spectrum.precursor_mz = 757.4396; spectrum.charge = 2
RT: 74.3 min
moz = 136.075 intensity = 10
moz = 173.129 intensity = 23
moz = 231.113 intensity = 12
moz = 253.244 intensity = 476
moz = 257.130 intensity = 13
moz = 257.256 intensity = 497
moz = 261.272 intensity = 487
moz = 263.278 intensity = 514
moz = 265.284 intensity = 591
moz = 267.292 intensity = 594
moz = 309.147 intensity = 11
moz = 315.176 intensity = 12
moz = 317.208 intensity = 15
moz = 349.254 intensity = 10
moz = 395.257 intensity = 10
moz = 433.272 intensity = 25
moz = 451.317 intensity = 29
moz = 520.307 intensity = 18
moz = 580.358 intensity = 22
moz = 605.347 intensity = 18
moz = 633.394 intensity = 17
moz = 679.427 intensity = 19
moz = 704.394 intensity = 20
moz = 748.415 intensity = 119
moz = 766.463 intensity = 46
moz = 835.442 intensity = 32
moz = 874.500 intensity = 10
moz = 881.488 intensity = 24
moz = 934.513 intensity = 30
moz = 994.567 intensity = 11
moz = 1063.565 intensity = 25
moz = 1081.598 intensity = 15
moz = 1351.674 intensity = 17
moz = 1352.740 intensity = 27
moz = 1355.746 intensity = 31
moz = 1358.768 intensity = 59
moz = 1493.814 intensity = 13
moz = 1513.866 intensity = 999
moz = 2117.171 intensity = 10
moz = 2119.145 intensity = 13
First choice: [TMTpro]-QSLDSVEK[TMTpro] - high
Mods: a TMTpro tag on the N-terminus and a TMTpro tag on K8 | Theoretical neutral mass: 1512.8645 Da | Mass error: +0.1 ppm | Matched intensity: 29% | Residues whose order the peaks leave open: none
Interpreted peaks:
ion	m/z
y1+	451.317
y2+	580.358
y3+	679.427
y4+	766.463
y5+	881.488
y6+	994.567
y7+	1081.598
b1+	433.272
b2+	520.307
b3+	633.394
b4+	748.415
b5+	835.442
b6+	934.513
b7+	1063.565
p+	1513.866

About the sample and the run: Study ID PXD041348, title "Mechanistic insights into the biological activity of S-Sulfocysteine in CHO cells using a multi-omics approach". The sample was taken from Cricetulus griseus. Sample details: run type: fraction series; strain: CHO-K1 GS; material: cells; extract: tryptic peptides, high pH reversed-phase fraction; fraction: fraction 2. Digestion protease: trypsin. The mass spectrometer was timsTOF Pro.